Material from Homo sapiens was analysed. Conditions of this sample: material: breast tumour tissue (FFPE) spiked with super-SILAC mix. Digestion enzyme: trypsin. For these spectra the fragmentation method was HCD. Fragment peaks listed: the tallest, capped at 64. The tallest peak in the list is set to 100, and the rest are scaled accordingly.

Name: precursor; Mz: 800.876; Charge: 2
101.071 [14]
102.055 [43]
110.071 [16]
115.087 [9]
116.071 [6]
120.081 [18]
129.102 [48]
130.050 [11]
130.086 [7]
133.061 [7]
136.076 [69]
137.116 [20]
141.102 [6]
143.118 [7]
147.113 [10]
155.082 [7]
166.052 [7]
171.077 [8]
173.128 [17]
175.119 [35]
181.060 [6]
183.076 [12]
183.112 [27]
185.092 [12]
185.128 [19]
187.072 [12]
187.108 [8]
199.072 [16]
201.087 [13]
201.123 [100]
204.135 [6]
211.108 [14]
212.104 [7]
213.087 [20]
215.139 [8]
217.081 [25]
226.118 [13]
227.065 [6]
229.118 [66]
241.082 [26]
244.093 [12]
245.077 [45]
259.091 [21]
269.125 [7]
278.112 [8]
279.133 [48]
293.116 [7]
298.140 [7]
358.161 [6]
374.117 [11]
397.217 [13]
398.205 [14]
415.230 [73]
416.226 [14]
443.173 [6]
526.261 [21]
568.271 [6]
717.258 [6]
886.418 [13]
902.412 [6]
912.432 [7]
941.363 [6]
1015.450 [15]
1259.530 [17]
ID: EVLN(+0.98)EEDEVQPNGK - confident, 99%
Calculated monoisotopic mass: 1599.7264 Da | Share of listed intensity explained: 44% | Backbone bonds with an ion: 7 of 13 | From protein: Fatty acid CoA ligase Acsl3 (ACSL3, O95573)
Ion assignments: 201.12 -> a2, 415.23 -> y4, 229.12 -> b2, 129.10 -> y1-H2O, 102.06 -> a1, 526.26 -> y5-NH3, 1259.53 -> y11, 1015.45 -> y9, 101.07 -> imm(Q), 211.11 -> b2-H2O, 398.21 -> y4-NH3, 886.42 -> y8, 397.22 -> y4-H2O, 374.12 -> internal N(+0.98)EE, 147.11 -> y1, 187.11 -> y2-NH3, 130.09 -> y1-NH3, 269.13 -> internal PNG, 204.14 -> y2, 358.16 -> internal LN(+0.98)E, 941.36 -> b8-H2O, 568.27 -> b5-H2O